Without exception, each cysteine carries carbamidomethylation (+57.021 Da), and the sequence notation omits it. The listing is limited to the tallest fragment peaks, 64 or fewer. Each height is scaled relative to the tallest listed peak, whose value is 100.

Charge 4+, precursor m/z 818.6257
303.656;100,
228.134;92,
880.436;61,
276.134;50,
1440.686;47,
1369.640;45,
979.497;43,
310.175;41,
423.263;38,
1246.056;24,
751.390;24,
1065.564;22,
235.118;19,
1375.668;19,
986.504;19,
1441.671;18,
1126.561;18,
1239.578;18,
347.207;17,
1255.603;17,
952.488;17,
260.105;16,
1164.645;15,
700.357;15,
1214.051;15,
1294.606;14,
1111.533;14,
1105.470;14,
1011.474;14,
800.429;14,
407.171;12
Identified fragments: b(3) 228.134 | int. PH 235.118 | int. GAM 260.105 | int. AFG 276.134 | y(2) 310.175 | int. FGAM 407.171 | y(3) 423.263 | y(6) 751.390 | y(7) 880.436 | y(8) 979.497 | y(9) 1126.561 | y(21)-CH4SO 2+ 1214.051 | y(21) 2+ 1246.056 | y(10) 1255.603 | y(11) 1369.640 | y(12) 1440.686
ID: GVAFGAMFPHSTDTM(ox)HQANEFVEVNDLYK, likely, 65%; GVAFGAM(ox)FPHSTDTMHQANEFVEVNDLYK, long shot, 25%
Protein match: Dipeptidase PepV (pepV, A0AAX1K3M4)
Protein positions: 426-454

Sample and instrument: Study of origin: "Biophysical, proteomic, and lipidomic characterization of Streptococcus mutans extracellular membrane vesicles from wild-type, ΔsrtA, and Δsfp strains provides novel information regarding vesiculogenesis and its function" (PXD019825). Species sampled: Streptococcus mutans serotype C. Sample conditions: material: cytoplasmic membrane; medium: Terleckyj defined medium; genotype: wild type. The peptides result from digestion with trypsin. The instrument used was Q Exactive HF.